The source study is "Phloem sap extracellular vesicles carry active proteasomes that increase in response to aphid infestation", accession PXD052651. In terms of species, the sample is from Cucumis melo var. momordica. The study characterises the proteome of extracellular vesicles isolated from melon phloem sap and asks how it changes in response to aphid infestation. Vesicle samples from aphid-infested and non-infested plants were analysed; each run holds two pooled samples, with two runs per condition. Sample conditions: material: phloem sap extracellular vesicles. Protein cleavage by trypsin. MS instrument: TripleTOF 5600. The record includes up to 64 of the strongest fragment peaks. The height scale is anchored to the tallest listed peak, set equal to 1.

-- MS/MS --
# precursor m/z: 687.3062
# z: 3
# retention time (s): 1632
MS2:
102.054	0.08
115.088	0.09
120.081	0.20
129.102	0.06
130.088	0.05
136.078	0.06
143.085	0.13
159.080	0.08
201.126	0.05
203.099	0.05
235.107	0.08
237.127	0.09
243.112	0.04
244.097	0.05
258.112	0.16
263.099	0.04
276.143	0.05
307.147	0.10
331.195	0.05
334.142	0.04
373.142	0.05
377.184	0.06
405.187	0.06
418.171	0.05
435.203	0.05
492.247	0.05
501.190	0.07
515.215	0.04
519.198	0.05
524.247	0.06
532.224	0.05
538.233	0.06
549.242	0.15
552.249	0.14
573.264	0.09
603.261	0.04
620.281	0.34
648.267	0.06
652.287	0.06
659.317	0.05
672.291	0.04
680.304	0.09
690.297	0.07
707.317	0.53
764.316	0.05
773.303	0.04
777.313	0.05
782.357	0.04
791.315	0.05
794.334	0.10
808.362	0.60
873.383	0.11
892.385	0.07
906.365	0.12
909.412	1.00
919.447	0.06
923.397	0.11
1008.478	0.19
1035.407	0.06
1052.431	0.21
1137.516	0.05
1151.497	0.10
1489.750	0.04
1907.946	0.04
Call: AADFFQNEEVTTSANQC[Carbamidomethyl]K (0.99)
Monoisotopic mass: 2058.8953 Da
Precursor mass error: +0.7 ppm
Explained intensity: 74%
Cleavages seen: 13 of 17
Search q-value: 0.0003
Protein: Alpha-soluble NSF attachment protein 2 (E5676_scaffold409G001460, A0A5A7UE97)
Organism: Cucumis melo
Order not shown by the fragments: A1-D3, C17-K18
Interpreted peaks:
| m/z | ion |
|---|---|
| 102.054 | immonium E |
| 115.088 | a(2) |
| 120.081 | immonium F |
| 129.102 | y(1)-H2O |
| 130.088 | y(1)-NH3 |
| 258.112 | b(3) |
| 307.147 | y(2) |
| 334.142 | internal ADF |
| 418.171 | y(3)-NH3 |
| 435.203 | y(3) |
| 501.190 | internal QNEE |
| 524.247 | a(5) |
| 532.224 | y(4)-NH3 |
| 538.233 | internal DFFQ |
| 549.242 | y(4) |
| 552.249 | b(5) |
| 603.261 | y(5)-NH3 |
| 620.281 | y(5) |
| 680.304 | b(6) |
| 690.297 | y(6)-NH3 |
| 707.317 | y(6) |
| 777.313 | b(7)-NH3 |
| 794.334 | b(7) |
| 808.362 | y(7) |
| 892.385 | y(8)-NH3 |
| 906.365 | b(8)-NH3 |
| 909.412 | y(8) |
| 923.397 | b(8) |
| 1008.478 | y(9) |
| 1035.407 | b(9)-NH3 |
| 1052.431 | b(9) |
| 1137.516 | y(10) |
| 1151.497 | b(10) |